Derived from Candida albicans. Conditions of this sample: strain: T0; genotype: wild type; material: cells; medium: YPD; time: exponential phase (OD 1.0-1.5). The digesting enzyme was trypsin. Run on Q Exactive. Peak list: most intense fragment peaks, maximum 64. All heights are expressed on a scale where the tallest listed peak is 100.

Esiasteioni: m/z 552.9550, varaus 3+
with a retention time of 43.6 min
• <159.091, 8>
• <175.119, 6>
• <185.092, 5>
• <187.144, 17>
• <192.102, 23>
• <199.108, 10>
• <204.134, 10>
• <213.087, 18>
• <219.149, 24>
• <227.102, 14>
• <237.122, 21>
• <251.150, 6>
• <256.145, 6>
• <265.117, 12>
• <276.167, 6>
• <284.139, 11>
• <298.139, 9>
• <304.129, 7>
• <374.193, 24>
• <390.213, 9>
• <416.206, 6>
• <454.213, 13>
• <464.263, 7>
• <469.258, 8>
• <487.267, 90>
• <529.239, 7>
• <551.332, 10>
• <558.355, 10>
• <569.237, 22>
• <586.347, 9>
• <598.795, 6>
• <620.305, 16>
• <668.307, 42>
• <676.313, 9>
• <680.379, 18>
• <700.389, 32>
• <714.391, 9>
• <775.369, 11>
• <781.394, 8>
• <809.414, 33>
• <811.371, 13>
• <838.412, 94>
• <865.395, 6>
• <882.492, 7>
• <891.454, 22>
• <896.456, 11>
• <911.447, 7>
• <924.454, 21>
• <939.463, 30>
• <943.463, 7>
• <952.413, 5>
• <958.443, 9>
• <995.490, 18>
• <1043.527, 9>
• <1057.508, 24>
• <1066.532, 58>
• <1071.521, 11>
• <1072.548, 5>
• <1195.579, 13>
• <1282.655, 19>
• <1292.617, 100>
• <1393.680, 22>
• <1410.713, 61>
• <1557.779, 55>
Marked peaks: y2+ +GK (204.134) | y3+ +W (390.213) | y4+ +P (487.267) | y6+ +NI (714.391) | y8+ +PA (882.492) | y11+ +ERD (1282.655) | y12+ +Q (1410.713) | y13+ +F (1557.779) | b6+ (775.369) | b8+ +PA (943.463) | b9+ +N (1057.508) | y4-H2O+ (469.258) | y12-NH3+ (1393.680) | a2+ (219.149) | internal QERD (529.239) | W immonium (159.091)
Putative peptide: VFQERDPANIPWGK - secure
Calculated mass: 1655.8420 Da; Precursor error: +0.7 ppm; From protein: Glyceraldehyde-3-phosphate dehydrogenase (TDH3, Q5ADM7); Organism: Candida albicans; Measured neutral mass: 1655.843 Da
Likely also present: VHHLVNPDPEAWEEFKTR, charge 4, m/z 551.78; its peaks: y1+ (175.119) | y2+ (276.167) | b3+ (374.193) | y4+ (551.332) | b5+ (586.347) | b6+ (700.389) | y6+ (809.414) | y7+ (995.490) | y8+ (1066.532) | y9+ (1195.579)